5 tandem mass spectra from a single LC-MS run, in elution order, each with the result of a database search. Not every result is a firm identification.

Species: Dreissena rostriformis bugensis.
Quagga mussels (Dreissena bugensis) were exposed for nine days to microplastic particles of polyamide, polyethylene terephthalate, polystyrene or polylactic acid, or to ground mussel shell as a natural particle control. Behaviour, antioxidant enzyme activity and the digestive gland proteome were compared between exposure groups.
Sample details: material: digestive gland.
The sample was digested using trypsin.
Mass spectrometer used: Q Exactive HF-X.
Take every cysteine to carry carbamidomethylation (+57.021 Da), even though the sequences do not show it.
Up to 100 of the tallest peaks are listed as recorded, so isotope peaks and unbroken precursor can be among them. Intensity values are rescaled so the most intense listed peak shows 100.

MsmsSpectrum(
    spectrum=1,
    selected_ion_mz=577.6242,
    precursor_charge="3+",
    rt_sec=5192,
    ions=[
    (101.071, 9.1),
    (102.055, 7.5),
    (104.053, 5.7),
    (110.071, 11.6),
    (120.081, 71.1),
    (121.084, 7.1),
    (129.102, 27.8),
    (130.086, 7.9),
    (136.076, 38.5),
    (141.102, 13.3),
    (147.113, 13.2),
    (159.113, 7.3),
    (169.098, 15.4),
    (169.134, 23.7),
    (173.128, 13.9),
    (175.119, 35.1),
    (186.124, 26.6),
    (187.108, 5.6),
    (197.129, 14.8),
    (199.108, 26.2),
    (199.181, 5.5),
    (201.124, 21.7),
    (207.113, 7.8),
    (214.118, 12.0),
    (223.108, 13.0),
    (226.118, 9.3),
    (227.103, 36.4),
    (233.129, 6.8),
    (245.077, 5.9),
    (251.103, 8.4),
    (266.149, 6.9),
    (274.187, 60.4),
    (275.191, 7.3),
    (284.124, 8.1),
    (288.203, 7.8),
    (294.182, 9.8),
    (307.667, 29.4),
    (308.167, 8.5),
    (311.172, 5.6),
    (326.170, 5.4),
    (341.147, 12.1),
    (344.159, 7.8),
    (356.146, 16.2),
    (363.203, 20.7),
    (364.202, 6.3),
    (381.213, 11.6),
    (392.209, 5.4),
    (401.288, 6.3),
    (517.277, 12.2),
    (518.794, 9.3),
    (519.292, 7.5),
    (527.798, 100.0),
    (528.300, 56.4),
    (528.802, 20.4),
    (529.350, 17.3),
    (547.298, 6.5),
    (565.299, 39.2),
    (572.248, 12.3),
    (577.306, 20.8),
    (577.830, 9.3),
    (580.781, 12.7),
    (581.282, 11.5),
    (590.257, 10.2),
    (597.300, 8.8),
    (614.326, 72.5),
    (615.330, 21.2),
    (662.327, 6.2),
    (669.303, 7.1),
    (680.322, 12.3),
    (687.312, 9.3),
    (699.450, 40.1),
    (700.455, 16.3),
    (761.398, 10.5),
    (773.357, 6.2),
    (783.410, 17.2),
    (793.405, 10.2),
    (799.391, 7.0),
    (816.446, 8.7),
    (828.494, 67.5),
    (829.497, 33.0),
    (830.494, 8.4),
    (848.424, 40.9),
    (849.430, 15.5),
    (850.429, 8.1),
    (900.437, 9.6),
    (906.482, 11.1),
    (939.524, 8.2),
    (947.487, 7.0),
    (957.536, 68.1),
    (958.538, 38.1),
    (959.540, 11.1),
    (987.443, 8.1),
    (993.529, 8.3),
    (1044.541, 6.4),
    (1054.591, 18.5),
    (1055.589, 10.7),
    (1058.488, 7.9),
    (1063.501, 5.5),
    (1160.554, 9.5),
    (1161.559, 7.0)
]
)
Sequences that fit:
#1 ISQCTPPVSFPQDVR	0.99
Formula: C75H119N21O24S
Intensity explained: 31%
Termini: one end was not made by the enzyme
Order taken from the database: I1-S2, Q3-T5, Q12-D13
Peak identities: immonium Q = 101.071; immonium F = 120.081; immonium F 13C = 121.084; a(2) = 173.128; y(1) = 175.119; b(2) = 201.124; y(2) = 274.187; y(2) 13C = 275.191; internal-PPV = 294.182; y(5) 2+ = 307.667; y(5) 2+ 13C = 308.167; b(3)-H2O = 311.172; internal-PQD = 341.147; internal-PPVS = 381.213; y(4) = 517.277; b(5)-H2O = 572.248; b(5) = 590.257; y(5)-NH3 = 597.300; y(5) = 614.326; y(5) 13C = 615.330; b(6)-H2O = 669.303; b(6) = 687.312; y(6) = 761.398; y(7) = 848.424; y(7) 13C = 849.430; y(7) 13C2 = 850.429; y(8) = 947.487; y(9) = 1044.541

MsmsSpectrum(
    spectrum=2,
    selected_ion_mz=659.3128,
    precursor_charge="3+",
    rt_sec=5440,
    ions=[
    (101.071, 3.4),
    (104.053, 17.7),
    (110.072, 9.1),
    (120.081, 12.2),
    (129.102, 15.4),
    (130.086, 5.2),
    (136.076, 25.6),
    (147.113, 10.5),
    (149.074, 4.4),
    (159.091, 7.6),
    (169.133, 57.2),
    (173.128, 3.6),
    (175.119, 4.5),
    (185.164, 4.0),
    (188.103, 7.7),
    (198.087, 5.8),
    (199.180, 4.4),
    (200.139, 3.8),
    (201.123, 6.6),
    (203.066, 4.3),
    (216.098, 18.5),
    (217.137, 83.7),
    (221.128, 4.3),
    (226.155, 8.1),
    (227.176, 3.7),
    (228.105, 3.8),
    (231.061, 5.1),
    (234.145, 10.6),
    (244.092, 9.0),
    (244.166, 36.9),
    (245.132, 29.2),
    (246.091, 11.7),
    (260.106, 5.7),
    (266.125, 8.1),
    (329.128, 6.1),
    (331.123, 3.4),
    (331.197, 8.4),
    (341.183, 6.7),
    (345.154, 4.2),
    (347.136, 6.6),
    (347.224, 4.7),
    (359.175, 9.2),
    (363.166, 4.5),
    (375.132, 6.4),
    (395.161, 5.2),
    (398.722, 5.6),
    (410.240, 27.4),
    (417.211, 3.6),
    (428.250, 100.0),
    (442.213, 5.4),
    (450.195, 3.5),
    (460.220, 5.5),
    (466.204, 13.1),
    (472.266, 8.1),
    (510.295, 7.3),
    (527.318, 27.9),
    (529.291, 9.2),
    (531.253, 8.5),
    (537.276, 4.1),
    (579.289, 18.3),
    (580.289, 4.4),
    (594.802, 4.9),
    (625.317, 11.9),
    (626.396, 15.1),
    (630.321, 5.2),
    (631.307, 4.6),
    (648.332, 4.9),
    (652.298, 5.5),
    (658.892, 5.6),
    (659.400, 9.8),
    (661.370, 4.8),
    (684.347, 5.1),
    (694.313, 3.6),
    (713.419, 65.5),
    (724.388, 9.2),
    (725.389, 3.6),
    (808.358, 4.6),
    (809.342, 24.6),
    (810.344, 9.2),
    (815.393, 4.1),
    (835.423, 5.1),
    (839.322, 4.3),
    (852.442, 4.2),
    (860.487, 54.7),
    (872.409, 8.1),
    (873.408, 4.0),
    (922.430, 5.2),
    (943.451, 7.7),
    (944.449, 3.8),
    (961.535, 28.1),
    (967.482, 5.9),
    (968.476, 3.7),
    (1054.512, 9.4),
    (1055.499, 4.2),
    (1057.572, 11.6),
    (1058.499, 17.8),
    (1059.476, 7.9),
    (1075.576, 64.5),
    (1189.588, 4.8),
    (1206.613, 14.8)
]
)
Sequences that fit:
#1 HQEALN[Deamidated]DLSDQVDYLSK	0.99
Formula: C84H130N22O33
Intensity explained: 20%
Order taken from the database: H1-Q2
Peak identities: immonium Q = 101.071; immonium H = 110.072; y(1)-H2O = 129.102; y(1)-NH3 = 130.086; immonium Y = 136.076; y(1) = 147.113; b(3) 2+ = 198.087; y(2) = 234.145; b(2) = 266.125; y(3) = 347.224; b(3) = 395.161; b(4) = 466.204; y(4) = 510.295; b(5) = 579.289; b(5) 13C = 580.289; y(5) = 625.317; b(6) = 694.313; y(6) = 724.388; y(6) 13C = 725.389; b(7) = 809.342; b(7) 13C = 810.344; y(7)-NH3 = 835.423; y(7) = 852.442; b(8) = 922.430; y(8) = 967.482; y(8) 13C = 968.476; y(9) = 1054.512

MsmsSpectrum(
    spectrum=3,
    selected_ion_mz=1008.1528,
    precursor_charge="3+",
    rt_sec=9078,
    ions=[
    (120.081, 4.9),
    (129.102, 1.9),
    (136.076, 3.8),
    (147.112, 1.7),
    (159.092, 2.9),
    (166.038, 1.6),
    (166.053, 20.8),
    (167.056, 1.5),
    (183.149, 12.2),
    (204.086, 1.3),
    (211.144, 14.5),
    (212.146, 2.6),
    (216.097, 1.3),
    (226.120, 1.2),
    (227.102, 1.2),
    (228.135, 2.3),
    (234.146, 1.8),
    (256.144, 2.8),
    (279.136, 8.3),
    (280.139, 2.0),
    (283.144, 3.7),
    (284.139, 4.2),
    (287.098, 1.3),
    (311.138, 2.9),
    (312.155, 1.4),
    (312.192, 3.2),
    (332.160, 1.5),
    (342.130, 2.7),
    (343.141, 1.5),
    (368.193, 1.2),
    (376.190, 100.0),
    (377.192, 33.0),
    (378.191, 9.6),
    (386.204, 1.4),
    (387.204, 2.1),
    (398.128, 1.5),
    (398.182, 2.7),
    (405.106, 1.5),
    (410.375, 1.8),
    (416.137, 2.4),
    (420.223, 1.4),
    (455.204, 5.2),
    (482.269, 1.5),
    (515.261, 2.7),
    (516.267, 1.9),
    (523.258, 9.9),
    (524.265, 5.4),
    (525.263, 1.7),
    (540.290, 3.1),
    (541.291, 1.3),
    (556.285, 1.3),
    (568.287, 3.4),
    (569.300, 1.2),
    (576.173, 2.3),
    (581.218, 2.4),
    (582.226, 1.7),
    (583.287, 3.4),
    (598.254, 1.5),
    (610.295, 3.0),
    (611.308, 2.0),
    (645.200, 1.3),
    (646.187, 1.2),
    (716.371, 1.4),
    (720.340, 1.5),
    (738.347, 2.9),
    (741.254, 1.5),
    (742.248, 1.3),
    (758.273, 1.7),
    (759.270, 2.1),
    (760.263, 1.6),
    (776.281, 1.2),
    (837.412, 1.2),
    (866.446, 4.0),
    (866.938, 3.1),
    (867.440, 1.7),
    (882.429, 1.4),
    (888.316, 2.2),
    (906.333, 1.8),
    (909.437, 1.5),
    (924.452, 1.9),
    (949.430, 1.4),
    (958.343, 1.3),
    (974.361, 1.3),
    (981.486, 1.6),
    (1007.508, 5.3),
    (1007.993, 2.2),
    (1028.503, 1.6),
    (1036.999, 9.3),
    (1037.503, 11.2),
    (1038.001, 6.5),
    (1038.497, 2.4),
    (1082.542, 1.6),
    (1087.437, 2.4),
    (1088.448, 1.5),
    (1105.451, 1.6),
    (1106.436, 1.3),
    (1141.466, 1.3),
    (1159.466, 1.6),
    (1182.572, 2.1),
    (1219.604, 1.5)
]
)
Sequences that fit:
#1 YFAPWNGIPEDPVTGSAHTVLADYWSK isolated at M+1	0.80
#2 YFAPWN[Deamidated]GIPEDPVTGSAHTVLADYWSK	0.10
Peak identities (top candidate): immonium F = 120.081; y(1)-H2O = 129.102; immonium Y = 136.076; y(1) = 147.112; immonium W = 159.092; y(2) = 234.146; a(2) = 283.144; b(2) = 311.138; y(3) = 420.223; y(4) = 583.287; y(16) 2+ = 866.446; y(7) = 882.429; y(8) = 981.486; y(19) 2+ = 1036.999; y(19) 2+ 13C = 1037.503; y(19) 2+ 13C2 = 1038.001; y(19) 2+ 13C3 = 1038.497; y(9) = 1082.542; y(10) = 1219.604

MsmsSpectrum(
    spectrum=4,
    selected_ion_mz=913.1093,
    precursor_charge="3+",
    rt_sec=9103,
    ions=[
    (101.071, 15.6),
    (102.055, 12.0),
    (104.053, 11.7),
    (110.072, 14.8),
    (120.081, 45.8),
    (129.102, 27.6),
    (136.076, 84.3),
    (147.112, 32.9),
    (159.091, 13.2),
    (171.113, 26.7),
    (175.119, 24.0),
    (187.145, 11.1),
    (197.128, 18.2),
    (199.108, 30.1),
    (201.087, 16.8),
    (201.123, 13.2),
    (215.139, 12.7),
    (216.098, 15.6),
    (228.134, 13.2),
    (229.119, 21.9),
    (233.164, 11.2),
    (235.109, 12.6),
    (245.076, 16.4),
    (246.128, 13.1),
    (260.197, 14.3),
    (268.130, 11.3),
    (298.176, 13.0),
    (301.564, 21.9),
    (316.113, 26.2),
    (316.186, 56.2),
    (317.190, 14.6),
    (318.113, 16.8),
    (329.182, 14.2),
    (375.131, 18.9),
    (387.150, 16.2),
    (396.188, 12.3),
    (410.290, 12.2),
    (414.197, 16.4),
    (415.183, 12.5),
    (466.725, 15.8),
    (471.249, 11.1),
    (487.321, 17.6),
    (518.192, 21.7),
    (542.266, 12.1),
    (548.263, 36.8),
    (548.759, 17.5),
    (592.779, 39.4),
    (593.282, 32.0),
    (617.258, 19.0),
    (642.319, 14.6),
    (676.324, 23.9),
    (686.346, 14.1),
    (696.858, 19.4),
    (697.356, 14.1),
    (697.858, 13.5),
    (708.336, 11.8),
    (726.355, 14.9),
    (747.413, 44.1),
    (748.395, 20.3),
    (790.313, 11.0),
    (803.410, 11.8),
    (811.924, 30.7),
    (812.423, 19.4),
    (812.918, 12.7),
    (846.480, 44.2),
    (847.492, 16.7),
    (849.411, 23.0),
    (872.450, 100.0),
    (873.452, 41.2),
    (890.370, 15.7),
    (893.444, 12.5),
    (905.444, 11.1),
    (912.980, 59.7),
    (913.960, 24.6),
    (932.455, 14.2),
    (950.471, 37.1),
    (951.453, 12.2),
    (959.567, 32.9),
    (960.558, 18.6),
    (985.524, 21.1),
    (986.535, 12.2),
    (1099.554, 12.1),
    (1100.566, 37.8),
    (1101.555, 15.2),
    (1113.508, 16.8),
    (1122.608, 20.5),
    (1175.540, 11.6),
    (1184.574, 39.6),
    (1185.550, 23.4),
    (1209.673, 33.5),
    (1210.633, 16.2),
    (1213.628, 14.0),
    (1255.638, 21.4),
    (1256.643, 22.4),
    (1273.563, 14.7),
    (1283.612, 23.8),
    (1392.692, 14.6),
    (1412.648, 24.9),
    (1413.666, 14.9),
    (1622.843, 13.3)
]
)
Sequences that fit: none found

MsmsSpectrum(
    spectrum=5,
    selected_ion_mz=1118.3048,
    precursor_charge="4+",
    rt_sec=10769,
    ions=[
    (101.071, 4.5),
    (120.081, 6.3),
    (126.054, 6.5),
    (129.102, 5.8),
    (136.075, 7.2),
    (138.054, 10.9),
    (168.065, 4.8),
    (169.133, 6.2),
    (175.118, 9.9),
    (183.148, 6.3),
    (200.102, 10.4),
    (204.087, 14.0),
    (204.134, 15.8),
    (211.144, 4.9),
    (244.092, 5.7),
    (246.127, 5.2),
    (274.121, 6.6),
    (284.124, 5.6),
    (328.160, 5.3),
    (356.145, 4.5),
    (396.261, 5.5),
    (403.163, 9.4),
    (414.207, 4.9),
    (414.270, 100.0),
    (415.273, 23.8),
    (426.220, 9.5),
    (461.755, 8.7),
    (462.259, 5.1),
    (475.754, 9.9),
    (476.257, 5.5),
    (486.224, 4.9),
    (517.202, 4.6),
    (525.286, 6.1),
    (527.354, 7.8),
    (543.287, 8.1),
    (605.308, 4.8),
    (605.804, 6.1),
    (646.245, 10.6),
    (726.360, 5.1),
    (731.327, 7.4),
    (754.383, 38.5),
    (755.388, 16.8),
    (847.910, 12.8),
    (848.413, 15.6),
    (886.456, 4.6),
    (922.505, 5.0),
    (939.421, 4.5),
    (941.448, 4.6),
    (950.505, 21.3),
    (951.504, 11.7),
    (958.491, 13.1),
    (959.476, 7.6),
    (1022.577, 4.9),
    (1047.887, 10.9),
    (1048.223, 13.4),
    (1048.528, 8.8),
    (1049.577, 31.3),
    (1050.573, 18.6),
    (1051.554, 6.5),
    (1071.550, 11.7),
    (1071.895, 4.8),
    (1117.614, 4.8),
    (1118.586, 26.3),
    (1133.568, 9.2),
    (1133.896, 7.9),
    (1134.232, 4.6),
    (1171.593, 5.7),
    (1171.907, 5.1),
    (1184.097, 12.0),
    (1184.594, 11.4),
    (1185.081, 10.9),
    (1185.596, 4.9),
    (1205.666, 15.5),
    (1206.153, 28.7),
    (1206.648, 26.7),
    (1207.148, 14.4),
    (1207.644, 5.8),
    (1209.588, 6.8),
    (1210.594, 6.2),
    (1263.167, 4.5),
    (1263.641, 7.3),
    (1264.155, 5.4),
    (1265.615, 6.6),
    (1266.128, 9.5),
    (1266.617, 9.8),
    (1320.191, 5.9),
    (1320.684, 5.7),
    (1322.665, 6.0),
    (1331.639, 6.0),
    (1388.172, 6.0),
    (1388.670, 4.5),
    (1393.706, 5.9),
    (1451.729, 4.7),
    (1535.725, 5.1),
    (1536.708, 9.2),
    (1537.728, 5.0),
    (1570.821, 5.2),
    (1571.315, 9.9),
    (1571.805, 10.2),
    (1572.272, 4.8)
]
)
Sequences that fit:
#1 SAIRDPNPVVCLENEIMYGVQFEM[Oxidation]SDQALDKDFLIPIGK isolated at M+2	0.85
Formula: C197H311N49O63S3
Intensity explained: 52%
Order taken from the database: S1-D5, P6-N7, N14-E15, I16-M17, G19-L34, P36-I37, G38-K39
Peak identities: immonium Q = 101.071; immonium F = 120.081; y(1)-H2O = 129.102; immonium Y = 136.075; internal-IP-CO = 183.148; internal-QA = 200.102; y(2) = 204.134; internal-IP = 211.144; internal-EN = 244.092; internal-CL-CO = 246.127; internal-CL = 274.121; y(4)-H2O = 396.261; internal-CLE = 403.163; y(4) = 414.270; y(4) 13C = 415.273; b(8) 2+ = 426.220; b(9) 2+ = 475.754; b(9) 2+ 13C = 476.257; internal-CLEN = 517.202; b(10) 2+ = 525.286; y(5) = 527.354; b(5) = 543.287; b(11) 2+ = 605.308; b(13) 2+ = 726.360; b(7) = 754.383; b(7) 13C = 755.388; b(15) 2+ = 847.910; b(15) 2+ 13C = 848.413; a(9) = 922.505; b(9) = 950.505; b(9) 13C = 951.504; y(17)-H2O 2+ = 959.476; b(10) = 1049.577; b(10) 13C = 1050.573; y(21) 2+ = 1184.097; y(21) 2+ 13C = 1184.594; b(21)-NH3 2+ = 1185.081; b(11) = 1209.588; b(11) 13C = 1210.594; y(22) 2+ = 1265.615; b(12) = 1322.665; b(13) = 1451.729